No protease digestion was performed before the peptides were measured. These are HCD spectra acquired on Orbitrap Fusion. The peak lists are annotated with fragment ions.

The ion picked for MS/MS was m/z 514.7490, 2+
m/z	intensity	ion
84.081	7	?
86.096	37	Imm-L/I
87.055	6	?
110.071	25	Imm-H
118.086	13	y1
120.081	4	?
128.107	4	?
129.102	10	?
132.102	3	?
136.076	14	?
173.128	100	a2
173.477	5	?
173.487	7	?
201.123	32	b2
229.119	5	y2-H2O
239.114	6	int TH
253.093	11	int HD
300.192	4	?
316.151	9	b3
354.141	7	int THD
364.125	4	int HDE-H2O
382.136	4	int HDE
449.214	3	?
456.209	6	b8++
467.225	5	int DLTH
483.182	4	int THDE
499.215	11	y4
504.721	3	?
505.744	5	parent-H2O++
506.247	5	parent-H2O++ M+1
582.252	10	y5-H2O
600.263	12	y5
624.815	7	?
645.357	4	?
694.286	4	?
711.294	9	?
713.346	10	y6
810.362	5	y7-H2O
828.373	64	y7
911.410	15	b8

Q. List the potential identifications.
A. SLDLTHDEV
Est. probability: 0.99

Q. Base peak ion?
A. m/z 173.128 is a2: the first 2 residues (SL), charge 1+, minus CO.

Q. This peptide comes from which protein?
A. FERM domain-containing protein 6 (FRMD6, Q96NE9), residues 609 to 617.

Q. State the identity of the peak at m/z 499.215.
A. m/z 499.215 is identified as y4, representing the last 4 residues (HDEV), charge 1+.